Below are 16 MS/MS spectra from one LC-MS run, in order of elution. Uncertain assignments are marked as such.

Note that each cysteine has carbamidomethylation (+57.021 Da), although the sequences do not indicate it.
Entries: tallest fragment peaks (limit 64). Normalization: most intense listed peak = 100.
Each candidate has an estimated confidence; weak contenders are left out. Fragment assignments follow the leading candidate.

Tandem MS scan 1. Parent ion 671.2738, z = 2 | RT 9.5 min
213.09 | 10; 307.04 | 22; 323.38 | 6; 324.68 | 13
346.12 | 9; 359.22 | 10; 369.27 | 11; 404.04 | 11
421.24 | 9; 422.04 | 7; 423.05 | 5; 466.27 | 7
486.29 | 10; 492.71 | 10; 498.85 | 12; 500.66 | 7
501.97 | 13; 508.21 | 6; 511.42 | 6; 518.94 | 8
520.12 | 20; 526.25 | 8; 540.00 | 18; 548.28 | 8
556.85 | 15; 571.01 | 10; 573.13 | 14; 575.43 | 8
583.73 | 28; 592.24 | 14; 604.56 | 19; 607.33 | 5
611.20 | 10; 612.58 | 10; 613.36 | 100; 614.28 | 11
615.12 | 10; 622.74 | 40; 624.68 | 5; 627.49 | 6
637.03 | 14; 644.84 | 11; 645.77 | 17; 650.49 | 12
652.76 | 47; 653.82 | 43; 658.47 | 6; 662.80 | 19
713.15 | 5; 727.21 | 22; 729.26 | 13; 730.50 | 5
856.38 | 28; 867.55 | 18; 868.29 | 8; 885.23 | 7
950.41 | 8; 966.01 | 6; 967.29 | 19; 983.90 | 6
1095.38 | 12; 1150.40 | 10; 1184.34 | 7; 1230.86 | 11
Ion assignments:
y3	359.22
y4	526.25
y5	613.36
y6	727.21
y7	856.38
y8²⁺	492.71
y9²⁺	556.85
y10²⁺	592.24
b5	486.29
b7	729.26
y4-H2O	508.21
y8-NH3	967.29
y9-NH3	1095.38
b9-H3PO4	885.23
b11-NH3	1150.40
parent-H3PO4²⁺	622.74
y5 13C	614.28
Peptide matches:
1) SAAQQENSS[+79.9663]PSR	medium
2) SAAQQENSSPS[+79.9663]R	very low
The fragments leave the site open.

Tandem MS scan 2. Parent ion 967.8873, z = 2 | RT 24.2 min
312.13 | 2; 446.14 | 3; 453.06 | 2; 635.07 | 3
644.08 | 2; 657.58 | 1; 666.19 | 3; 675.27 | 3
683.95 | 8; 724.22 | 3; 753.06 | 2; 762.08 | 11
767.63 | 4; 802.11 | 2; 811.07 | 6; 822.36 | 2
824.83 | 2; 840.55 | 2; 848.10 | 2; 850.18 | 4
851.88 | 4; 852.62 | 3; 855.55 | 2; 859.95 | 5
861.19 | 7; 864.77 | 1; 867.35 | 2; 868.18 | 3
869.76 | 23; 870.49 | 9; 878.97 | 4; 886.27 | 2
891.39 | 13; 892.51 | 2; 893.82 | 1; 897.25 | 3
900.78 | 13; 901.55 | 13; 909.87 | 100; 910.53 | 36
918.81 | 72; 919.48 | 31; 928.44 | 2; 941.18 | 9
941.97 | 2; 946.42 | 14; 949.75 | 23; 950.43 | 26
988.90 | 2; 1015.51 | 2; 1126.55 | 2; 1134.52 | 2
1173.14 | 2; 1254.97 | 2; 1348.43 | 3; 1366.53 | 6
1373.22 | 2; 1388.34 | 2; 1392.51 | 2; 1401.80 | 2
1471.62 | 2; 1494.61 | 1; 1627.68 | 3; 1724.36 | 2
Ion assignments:
y4	446.14
y6	675.27
y9	946.42
y12	1366.53
y12²⁺	683.95
y14²⁺	811.07
b6	666.19
b7	822.36
b12	1388.34
y10-H3PO4	1015.51
y12-H2O	1348.43
b7-H3PO4	724.22
b8-H3PO4	891.39
b13-H2O	1471.62
y7 or y14-H3PO4²⁺	762.08
parent-H3PO4²⁺	918.81
b8-H3PO4 13C	892.51
Peptide matches:
1) AENSS[+79.9663]PRS[+79.9663]PSSQTPSSR	fairly high
2) AENS[+79.9663]SPRS[+79.9663]PSSQTPSSR	very low
The fragments leave the site open.

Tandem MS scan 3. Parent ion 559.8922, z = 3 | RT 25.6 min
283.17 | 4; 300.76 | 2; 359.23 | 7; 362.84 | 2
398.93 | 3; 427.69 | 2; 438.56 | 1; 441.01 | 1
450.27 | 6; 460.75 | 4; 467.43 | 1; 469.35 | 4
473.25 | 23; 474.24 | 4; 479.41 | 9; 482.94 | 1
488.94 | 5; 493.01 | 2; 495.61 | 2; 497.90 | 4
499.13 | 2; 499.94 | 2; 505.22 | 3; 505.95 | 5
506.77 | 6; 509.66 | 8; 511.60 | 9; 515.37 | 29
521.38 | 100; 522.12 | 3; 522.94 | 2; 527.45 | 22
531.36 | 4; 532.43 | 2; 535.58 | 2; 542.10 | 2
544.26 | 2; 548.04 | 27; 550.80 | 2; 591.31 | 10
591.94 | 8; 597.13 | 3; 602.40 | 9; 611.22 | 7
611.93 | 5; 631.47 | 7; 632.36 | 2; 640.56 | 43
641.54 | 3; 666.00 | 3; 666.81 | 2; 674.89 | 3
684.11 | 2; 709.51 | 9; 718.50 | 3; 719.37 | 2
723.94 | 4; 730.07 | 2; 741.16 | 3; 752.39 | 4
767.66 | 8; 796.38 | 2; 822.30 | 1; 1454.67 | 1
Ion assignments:
y3	359.23
y5	597.13
y7	741.16
y9²⁺	506.77
y11²⁺	591.94
y12²⁺	640.56
y13²⁺	723.94
y14²⁺	767.66
b4	398.93
b8	822.30
b9²⁺	469.35
b15²⁺	752.39
y4-H2O	522.12
y12-H3PO4²⁺	591.31
y12-H2O²⁺	631.47
y13-H3PO4²⁺	674.89
y14-H3PO4²⁺	718.50
y14-H3PO4³⁺	479.41
b8-H3PO4²⁺	362.84
b13-H3PO4²⁺	611.22
parent-H3PO4³⁺	527.45
Peptide matches:
1) SGSS[+79.9663]PGLRDGSGT[+79.9663]PSR	fairly high
2) SGSS[+79.9663]PGLRDGS[+79.9663]GTPSR	very low
The fragments leave the site open.

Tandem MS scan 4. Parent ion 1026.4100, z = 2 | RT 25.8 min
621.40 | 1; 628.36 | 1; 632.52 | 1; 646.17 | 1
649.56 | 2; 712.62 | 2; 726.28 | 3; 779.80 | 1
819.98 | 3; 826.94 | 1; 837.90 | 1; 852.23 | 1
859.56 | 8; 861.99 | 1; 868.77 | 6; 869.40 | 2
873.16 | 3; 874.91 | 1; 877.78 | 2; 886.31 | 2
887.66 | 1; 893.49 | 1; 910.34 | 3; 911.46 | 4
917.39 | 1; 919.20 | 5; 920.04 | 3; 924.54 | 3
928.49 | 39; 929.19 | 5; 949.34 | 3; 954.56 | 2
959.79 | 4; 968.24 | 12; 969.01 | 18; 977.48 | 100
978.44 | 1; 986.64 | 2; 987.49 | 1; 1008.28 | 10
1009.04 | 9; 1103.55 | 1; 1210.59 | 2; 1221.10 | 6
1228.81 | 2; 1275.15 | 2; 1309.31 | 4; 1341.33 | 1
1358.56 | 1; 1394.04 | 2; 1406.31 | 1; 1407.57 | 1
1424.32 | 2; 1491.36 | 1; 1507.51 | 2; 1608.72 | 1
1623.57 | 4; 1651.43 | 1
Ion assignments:
y8	929.19
y16²⁺	868.77
b6	726.28
b10	1008.28
b16	1623.57
y6-H3PO4	646.17
y8-H2O	911.46
y13-NH3	1309.31
y16-H3PO4²⁺	819.98
b6-H3PO4	628.36
b9-H2O	919.20
b10-H3PO4	910.34
b13-H3PO4	1210.59
parent-H3PO4²⁺	977.48
b9-H2O 13C	920.04
Peptide matches:
1) SIDTQT[+79.9663]PGGADKGSNNSS[+79.9663]R	very low
2) SIDTQT[+79.9663]PGGADKGS[+79.9663]NNSSR	very low
3) SIDTQT[+79.9663]PGGADKGSNNS[+79.9663]SR	very low
4) SIDTQTPGGADKGS[+79.9663]NNSS[+79.9663]R	very low
The fragments leave the site open.

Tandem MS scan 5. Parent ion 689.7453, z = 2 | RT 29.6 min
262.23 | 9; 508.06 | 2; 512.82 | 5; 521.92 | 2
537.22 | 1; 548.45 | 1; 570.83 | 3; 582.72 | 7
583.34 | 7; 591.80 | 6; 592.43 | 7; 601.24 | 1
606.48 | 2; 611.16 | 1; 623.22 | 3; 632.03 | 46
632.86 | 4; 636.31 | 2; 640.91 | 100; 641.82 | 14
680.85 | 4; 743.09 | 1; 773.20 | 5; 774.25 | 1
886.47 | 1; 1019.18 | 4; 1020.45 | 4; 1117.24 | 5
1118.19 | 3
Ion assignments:
y2	262.23
y4	537.22
y6	773.20
y9²⁺	570.83
b9	1117.24
y9-H3PO4²⁺	521.92
b5-H3PO4	508.06
b9-H3PO4	1019.18
parent-H3PO4²⁺	640.91
parent-H2O²⁺	680.85
y6 13C	774.25
b9 13C	1118.19
Peptide matches:
1) S[+79.9663]AS[+79.9663]SLHVCDSR	low
2) S[+79.9663]ASS[+79.9663]LHVCDSR	low
The fragments leave the site open.

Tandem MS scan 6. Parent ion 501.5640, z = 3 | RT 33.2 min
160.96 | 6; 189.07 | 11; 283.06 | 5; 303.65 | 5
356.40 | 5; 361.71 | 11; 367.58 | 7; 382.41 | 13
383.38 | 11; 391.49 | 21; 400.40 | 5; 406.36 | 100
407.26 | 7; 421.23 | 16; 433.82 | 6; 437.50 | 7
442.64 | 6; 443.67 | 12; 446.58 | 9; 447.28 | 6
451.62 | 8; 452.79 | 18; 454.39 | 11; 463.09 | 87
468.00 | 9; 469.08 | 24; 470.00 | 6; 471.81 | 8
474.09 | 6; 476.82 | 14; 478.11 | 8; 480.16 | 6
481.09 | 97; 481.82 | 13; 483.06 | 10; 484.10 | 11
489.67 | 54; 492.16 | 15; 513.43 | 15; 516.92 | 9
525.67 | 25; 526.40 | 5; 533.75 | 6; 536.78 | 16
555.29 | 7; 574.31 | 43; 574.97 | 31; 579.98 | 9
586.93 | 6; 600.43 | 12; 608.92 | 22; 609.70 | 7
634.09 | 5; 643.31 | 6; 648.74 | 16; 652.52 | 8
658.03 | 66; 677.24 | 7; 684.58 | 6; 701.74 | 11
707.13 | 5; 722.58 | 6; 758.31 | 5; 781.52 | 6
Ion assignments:
y4	513.43
y6	781.52
y6²⁺	391.49
y9²⁺	574.31
y10²⁺	658.03
y11²⁺	701.74
b2	189.07
b6²⁺	361.71
y8-H3PO4²⁺	476.82
y10-H3PO4³⁺	406.36
y11-H3PO4²⁺	652.52
y8²⁺ or y9-H3PO4²⁺	525.67
Peptide matches:
1) TSS[+79.9663]PLRTS[+79.9663]PQLR	medium
2) TSS[+79.9663]PLRT[+79.9663]SPQLR	very low
The fragments leave the site open.

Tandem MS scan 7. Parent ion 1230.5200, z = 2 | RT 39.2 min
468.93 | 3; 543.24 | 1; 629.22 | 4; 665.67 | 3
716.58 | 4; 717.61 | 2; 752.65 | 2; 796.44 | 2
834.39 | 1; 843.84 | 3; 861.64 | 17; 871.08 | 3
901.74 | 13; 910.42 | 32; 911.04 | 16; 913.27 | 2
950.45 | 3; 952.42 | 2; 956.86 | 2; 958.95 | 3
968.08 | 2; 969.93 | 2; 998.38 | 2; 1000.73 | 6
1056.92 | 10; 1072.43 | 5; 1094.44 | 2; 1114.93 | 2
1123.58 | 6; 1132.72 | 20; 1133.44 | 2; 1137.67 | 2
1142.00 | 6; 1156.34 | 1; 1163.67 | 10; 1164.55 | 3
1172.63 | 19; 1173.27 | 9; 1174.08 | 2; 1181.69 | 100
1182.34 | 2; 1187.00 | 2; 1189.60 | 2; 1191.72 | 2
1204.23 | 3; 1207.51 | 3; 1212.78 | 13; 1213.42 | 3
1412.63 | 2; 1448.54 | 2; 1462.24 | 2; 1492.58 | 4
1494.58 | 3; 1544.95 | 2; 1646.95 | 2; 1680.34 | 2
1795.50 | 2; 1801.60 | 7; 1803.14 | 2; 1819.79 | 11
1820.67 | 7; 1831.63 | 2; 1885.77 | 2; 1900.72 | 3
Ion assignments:
y5	629.22
y6	796.44
y16	1819.79
y16²⁺	910.42
b8	950.45
y10-H2O	1137.67
y13-H3PO4	1412.63
y13-H2O	1492.58
y16-H2O²⁺	901.74
y19-H3PO4²⁺	1072.43
b5-H3PO4	543.24
b10-H3PO4	1094.44
b11-H3PO4	1207.51
a17	1900.72
y16-H3PO4²⁺ or y15²⁺	861.64
parent-H3PO4²⁺	1181.69
y16 13C	1820.67
Peptide matches:
1) SMLQT[+79.9663]PPDQNLSGSKS[+79.9663]PCPQK	low
2) SMLQT[+79.9663]PPDQNLSGS[+79.9663]KSPCPQK	very low
3) SMLQT[+79.9663]PPDQNLS[+79.9663]GSKSPCPQK	very low
4) SMLQTPPDQNLS[+79.9663]GSKS[+79.9663]PCPQK	very low
The fragments leave the site open.

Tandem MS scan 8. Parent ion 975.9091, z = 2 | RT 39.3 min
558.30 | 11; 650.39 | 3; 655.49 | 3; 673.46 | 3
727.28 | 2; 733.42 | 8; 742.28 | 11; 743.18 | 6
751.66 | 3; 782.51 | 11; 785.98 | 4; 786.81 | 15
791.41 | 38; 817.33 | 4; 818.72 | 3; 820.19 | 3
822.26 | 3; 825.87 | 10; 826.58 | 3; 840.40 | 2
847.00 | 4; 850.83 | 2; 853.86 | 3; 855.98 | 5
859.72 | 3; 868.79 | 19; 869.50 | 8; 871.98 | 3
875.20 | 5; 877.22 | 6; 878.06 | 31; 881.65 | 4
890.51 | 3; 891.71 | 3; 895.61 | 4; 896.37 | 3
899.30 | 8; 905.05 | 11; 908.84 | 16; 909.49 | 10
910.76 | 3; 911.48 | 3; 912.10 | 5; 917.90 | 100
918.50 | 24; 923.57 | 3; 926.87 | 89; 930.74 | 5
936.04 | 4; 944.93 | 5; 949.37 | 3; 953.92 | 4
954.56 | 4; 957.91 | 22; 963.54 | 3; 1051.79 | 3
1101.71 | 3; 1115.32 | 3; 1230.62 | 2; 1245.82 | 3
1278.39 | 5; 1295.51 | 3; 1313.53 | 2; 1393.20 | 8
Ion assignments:
y5	558.30
y6	673.46
y11	1230.62
y14²⁺	791.41
b11	1278.39
b12	1393.20
y14-H3PO4²⁺	742.28
y14-H2O²⁺	782.51
y15-H3PO4²⁺	825.87
b12-H3PO4	1295.51
parent-H3PO4²⁺	926.87
Peptide matches:
1) TTS[+79.9663]PSS[+79.9663]DTDLLDRPASK	medium
2) TTS[+79.9663]PS[+79.9663]SDTDLLDRPASK	very low
The fragments leave the site open.

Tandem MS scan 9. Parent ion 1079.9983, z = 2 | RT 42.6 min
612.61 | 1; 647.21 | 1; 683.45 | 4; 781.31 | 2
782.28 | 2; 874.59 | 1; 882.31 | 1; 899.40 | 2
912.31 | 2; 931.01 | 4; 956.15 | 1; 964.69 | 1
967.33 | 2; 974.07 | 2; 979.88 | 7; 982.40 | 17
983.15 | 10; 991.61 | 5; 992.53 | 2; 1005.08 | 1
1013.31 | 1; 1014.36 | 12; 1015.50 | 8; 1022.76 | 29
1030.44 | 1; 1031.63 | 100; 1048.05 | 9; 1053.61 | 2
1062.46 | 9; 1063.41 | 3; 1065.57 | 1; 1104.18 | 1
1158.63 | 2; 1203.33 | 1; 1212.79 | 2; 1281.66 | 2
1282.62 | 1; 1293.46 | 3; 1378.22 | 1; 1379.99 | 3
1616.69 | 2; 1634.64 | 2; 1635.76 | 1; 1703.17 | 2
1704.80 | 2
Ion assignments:
b9	899.40
y7-H3PO4	683.45
Peptide matches:
1) SPQVLSSSLGVRS[+79.9663]PTGS[+79.9663]PSR	low
2) SPQVLSS[+79.9663]SLGVRSPTGS[+79.9663]PSR	very low
3) SPQVLSSSLGVRS[+79.9663]PTGSPS[+79.9663]R	very low
4) S[+79.9663]PQVLSSSLGVRSPTGS[+79.9663]PSR	very low
The fragments leave the site open.

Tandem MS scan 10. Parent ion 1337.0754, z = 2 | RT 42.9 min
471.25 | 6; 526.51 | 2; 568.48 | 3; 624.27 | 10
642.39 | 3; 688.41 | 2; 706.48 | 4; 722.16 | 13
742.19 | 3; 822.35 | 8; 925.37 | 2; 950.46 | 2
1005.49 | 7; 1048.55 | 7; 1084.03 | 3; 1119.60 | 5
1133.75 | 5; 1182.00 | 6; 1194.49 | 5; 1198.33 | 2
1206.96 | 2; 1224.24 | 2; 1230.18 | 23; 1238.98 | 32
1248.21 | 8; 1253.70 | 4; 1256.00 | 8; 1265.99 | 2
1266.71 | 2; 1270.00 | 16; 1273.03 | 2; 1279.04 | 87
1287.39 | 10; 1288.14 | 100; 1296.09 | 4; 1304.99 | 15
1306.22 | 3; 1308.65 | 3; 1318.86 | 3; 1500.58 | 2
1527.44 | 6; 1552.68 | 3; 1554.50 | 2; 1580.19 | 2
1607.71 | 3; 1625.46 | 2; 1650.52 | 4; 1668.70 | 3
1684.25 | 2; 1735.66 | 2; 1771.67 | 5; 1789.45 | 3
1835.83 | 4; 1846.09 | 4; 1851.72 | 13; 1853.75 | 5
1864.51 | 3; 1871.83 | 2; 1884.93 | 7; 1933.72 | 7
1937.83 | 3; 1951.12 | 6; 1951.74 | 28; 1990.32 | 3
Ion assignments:
y5	471.25
y8	822.35
y10	1048.55
y11	1119.60
y12	1266.71
y14	1500.58
y16	1668.70
y19	1951.74
b6	722.16
b9	1005.49
b17	1851.72
y10-H3PO4	950.46
y19-H3PO4	1853.75
y19-H2O	1933.72
b6-H3PO4	624.27
b15-H2O	1607.71
b19-H3PO4	1937.83
parent-H3PO4²⁺	1288.14
Peptide matches:
1) SRS[+79.9663]PVDSPVPASM[+15.9949]FAPEPSS[+79.9663]PGAAR	low
2) S[+79.9663]RSPVDSPVPASM[+15.9949]FAPEPSS[+79.9663]PGAAR	very low
3) SRSPVDS[+79.9663]PVPASM[+15.9949]FAPEPSS[+79.9663]PGAAR	very low
The fragments leave the site open.

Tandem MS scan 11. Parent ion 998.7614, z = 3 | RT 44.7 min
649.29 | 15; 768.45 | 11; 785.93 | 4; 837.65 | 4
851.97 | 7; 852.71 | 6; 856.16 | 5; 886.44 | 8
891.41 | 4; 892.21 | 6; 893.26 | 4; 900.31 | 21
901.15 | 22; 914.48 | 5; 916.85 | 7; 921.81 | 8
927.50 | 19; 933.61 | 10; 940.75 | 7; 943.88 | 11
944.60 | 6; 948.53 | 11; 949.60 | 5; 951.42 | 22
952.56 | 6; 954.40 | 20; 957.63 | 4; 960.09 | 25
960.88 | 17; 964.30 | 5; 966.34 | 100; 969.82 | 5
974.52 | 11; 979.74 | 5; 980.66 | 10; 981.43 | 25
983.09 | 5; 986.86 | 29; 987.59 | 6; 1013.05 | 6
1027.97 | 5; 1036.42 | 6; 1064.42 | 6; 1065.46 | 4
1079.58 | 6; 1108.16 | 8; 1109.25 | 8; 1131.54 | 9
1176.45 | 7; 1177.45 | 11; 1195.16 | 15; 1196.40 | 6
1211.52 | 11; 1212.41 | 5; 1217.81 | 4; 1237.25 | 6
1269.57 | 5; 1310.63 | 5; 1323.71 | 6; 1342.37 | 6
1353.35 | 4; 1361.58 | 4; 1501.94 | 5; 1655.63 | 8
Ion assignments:
y7	649.29
y10	951.42
y11	1064.42
y12	1211.52
y15²⁺	768.45
y17²⁺	900.31
y18²⁺	943.88
b15	1655.63
b19²⁺	1079.58
b25²⁺	1323.71
b11-H2O	1177.45
b17-H3PO4²⁺	916.85
parent-H3PO4³⁺	966.34
y10 13C	952.56
y11 13C	1065.46
y12 13C	1212.41
Peptide matches:
1) TNGKGS[+79.9663]PEEQSPS[+79.9663]PVQFINSTGAGDSSR	medium
2) T[+79.9663]NGKGSPEEQSPS[+79.9663]PVQFINSTGAGDSSR	very low
3) TNGKGSPEEQS[+79.9663]PS[+79.9663]PVQFINSTGAGDSSR	very low
4) TNGKGS[+79.9663]PEEQS[+79.9663]PSPVQFINSTGAGDSSR	very low
The fragments leave the site open.

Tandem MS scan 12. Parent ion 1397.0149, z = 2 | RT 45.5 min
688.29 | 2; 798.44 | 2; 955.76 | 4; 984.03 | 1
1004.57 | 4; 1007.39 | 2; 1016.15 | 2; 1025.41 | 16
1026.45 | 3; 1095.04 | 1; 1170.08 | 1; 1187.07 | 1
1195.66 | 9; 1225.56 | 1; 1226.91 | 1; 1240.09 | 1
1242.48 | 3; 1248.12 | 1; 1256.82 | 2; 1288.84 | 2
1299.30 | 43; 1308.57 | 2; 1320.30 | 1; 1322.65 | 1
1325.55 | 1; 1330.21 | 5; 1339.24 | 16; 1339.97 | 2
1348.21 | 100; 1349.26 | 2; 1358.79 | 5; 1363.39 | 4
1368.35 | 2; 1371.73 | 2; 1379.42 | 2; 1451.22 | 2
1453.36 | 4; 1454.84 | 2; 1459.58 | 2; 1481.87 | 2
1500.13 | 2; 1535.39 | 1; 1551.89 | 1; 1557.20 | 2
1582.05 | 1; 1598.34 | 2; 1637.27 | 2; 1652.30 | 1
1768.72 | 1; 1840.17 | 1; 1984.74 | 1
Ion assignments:
y8	1025.41
y10	1195.66
y12	1453.36
y16²⁺	1004.57
b11	1339.97
y8-H2O	1007.39
y16-H3PO4²⁺	955.76
y21-H3PO4²⁺	1256.82
b7-H3PO4	688.29
b9-H3PO4	984.03
b11-H3PO4	1242.48
b14-H3PO4	1557.20
parent-H3PO4²⁺	1348.21
y8 13C	1026.45
Peptide matches:
1) [-17.0265]-QASAS[+79.9663]YDS[+79.9663]EEEEEGLPMSYDEKR	low
2) [-17.0265]-QAS[+79.9663]ASYDS[+79.9663]EEEEEGLPMSYDEKR	very low
The fragments leave the site open.

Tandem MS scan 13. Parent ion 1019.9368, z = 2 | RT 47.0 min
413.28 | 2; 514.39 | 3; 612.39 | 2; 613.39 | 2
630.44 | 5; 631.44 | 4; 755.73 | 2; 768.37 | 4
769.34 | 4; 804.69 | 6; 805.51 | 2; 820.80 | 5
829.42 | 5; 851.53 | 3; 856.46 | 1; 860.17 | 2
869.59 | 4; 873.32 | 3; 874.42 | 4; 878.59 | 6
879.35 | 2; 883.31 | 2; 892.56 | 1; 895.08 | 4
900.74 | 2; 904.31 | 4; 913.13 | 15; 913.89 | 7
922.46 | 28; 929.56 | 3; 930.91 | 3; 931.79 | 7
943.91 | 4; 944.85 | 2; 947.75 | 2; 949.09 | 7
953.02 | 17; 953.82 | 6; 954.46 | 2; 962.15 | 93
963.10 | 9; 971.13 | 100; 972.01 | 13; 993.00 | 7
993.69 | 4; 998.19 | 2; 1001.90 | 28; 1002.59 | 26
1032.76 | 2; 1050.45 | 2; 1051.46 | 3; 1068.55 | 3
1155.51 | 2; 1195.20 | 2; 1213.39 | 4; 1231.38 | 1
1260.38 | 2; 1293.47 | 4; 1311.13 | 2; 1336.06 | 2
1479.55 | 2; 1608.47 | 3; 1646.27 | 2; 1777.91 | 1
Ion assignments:
y6	630.44
y15	1608.47
y15²⁺	804.69
b10	1155.51
y6-H2O	612.39
y15-H3PO4²⁺	755.73
y16-H3PO4²⁺	829.42
b14-H3PO4	1479.55
parent-H3PO4²⁺	971.13
Peptide matches:
1) WPFSGKTS[+79.9663]PSSS[+79.9663]PASLSR	very low
2) WPFS[+79.9663]GKTSPSSS[+79.9663]PASLSR	very low
3) WPFSGKT[+79.9663]SPSSS[+79.9663]PASLSR	very low
4) WPFSGKTSPS[+79.9663]SS[+79.9663]PASLSR	very low
The fragments leave the site open.

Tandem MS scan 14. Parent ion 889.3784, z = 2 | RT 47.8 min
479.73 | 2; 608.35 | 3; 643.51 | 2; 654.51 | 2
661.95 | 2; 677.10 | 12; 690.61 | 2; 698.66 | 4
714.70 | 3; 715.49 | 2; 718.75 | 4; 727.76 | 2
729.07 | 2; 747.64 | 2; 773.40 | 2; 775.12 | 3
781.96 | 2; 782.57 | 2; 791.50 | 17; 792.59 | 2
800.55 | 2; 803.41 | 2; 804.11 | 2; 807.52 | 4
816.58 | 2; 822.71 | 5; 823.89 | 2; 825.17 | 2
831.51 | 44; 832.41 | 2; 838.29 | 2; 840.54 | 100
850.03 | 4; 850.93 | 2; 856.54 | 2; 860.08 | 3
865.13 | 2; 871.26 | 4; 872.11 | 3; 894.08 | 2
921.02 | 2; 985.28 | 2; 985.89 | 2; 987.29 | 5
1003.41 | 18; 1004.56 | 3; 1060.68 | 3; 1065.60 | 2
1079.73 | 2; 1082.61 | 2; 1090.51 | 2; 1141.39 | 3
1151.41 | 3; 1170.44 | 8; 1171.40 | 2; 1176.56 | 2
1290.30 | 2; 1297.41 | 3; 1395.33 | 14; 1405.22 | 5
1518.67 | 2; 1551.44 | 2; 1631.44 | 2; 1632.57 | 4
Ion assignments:
y7	791.50
y9	1003.41
y10	1170.44
y12	1395.33
y13²⁺	781.96
b6	775.12
b8	987.29
b12	1405.22
y9-H2O	985.28
y12-H3PO4	1297.41
y14-H3PO4	1551.44
y14-NH3	1632.57
b6-H3PO4	677.10
b10-H2O	1141.39
parent-H3PO4²⁺	840.54
y7 13C	792.59
y9 13C	1004.56
y10 13C	1171.40
Peptide matches:
1) KSS[+79.9663]PQS[+79.9663]PDTAMDLLK	fairly high
2) KS[+79.9663]SPQS[+79.9663]PDTAMDLLK	very low
The fragments leave the site open.

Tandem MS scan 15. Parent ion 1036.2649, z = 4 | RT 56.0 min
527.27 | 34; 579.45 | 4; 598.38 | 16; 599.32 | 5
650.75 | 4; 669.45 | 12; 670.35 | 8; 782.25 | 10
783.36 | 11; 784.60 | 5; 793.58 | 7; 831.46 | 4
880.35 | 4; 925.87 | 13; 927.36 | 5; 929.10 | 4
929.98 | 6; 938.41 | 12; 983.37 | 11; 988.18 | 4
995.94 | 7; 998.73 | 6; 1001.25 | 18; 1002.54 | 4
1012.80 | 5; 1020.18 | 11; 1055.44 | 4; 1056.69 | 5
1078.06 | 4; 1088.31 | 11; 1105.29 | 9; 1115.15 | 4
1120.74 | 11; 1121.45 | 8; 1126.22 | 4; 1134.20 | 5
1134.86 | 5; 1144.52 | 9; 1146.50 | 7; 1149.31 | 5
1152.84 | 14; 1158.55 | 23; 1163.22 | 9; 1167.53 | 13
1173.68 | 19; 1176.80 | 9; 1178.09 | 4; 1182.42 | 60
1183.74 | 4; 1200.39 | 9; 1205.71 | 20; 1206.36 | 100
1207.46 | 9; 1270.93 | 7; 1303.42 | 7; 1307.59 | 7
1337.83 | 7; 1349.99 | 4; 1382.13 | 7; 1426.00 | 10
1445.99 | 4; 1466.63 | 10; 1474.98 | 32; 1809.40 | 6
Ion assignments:
y5	527.27
y6	598.38
y7	669.45
y8	782.25
y18²⁺	998.73
y21²⁺	1134.20
y26²⁺	1349.99
y32³⁺	1105.29
b8	927.36
b10	1121.45
b23²⁺	1206.36
b27²⁺	1474.98
b32³⁺	1158.55
b33³⁺	1182.42
b11-H3PO4	1120.74
b27-H3PO4²⁺	1426.00
b18²⁺ or b19-H3PO4²⁺	938.41
b31-H3PO4³⁺ or b30³⁺	1088.31
y6 13C	599.32
Peptide matches:
1) SS[+79.9663]PPRPQPPPPLLGTVSSPSSS[+79.9663]PTHLWPSEVIAAPPSAR	very low
2) SSPPRPQPPPPLLGTVSS[+79.9663]PSSS[+79.9663]PTHLWPSEVIAAPPSAR	very low
3) S[+79.9663]SPPRPQPPPPLLGTVSSPSSS[+79.9663]PTHLWPSEVIAAPPSAR	very low
The fragments leave the site open.

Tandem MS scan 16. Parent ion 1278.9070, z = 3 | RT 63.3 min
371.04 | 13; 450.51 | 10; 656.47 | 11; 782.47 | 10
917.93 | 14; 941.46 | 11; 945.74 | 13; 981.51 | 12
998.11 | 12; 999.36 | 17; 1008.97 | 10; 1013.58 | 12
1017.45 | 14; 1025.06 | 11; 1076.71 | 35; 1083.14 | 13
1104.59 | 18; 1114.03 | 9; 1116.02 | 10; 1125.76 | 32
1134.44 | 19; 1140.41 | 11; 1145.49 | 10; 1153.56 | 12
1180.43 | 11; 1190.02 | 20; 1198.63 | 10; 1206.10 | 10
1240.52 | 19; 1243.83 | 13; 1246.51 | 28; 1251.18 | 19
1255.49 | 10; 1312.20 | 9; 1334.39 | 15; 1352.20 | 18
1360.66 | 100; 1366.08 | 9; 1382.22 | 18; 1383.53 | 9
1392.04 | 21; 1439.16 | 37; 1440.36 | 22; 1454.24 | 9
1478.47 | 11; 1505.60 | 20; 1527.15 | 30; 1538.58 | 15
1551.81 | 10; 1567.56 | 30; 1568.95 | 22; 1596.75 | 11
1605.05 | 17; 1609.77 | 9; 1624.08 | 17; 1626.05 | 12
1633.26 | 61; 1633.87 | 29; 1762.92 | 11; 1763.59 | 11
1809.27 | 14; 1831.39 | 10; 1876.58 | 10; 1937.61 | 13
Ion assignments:
y10	1251.18
y11	1382.22
y12	1439.16
y14	1567.56
y17	1937.61
y23²⁺	1360.66
y26²⁺	1527.15
y28²⁺	1633.26
b17²⁺	1013.58
b19²⁺	1134.44
b21²⁺	1198.63
b24²⁺	1366.08
b31²⁺	1763.59
y28-H2O²⁺	1624.08
b9-H2O	998.11
b19-NH3²⁺ or b19-H2O²⁺	1125.76
y22²⁺ or a12	1312.20
y12 13C	1440.36
Peptide matches:
1) TS[+79.9663]LSTPDFSVPKDWQQELQGAGMFYDNISSDYK	very low
2) TSLST[+79.9663]PDFSVPKDWQQELQGAGMFYDNISSDYK	very low
3) TSLS[+79.9663]TPDFSVPKDWQQELQGAGMFYDNISSDYK	very low
4) T[+79.9663]SLSTPDFSVPKDWQQELQGAGMFYDNISSDYK	very low
The fragments leave the site open.

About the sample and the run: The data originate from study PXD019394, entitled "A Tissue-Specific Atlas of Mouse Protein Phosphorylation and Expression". Species: Mus musculus. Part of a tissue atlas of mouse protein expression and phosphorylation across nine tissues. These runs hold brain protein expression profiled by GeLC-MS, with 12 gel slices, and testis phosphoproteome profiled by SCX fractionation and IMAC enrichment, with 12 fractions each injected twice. Experimental condition: run type: fraction series; material: testis; extract: phosphopeptides, SCX-IMAC enrichment; fraction: 5. Digest: trypsin. Recorded with CID fragmentation (instrument: LTQ Orbitrap). Fragment masses are of low resolution, good to about 0.5 m/z.